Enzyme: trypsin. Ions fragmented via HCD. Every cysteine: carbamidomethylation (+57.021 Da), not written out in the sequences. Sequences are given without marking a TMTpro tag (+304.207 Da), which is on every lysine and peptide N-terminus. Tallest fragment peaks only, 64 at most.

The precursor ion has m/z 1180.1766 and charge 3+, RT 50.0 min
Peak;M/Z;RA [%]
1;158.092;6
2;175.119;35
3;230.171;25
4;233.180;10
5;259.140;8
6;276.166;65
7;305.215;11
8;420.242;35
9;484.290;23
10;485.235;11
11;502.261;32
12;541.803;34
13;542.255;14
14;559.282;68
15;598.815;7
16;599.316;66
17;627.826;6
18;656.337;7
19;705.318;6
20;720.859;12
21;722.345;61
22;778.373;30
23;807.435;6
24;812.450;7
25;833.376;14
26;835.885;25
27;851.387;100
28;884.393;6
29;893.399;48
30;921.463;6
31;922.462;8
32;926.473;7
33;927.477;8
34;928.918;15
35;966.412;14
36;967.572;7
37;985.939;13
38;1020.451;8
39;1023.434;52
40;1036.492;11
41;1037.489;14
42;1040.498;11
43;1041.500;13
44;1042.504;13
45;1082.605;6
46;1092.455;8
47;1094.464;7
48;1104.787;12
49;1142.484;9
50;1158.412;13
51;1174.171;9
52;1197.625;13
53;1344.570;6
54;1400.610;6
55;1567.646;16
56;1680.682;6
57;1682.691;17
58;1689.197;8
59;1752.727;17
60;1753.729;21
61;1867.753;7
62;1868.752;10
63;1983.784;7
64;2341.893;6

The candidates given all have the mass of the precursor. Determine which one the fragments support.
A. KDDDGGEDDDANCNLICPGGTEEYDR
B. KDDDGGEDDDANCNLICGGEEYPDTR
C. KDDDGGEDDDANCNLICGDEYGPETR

Option C. Series b and y, matched ions: 13 for A, 15 for B and 21 for C.

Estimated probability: 90%
Annotation: 851.387 is y7; 559.282 is y5; 276.166 is y2; 722.345 is y6; 1023.434 is y9; 175.119 is y1; 541.803 is b4 2+; 502.261 is y4; 778.373 is b9 2+; 835.885 is b10 2+; 484.290 is b3 2+; 1682.691 is b25 2+; 1567.646 is b23 2+; 966.412 is y8; 833.376 is y7-H2O; 542.255 is y5-NH3; 720.859 is b8 2+; 485.235 is y4-NH3; 305.215 is cleaved tag; 1174.171 is p-H2O 3+; 259.140 is y2-NH3; 967.572 is b3; 1983.784 is y17; 598.815 is b6 2+; 1344.570 is b19 2+; 1082.605 is b4; 1400.610 is b20-NH3 2+; 705.318 is y12 2+; 158.092 is y1-NH3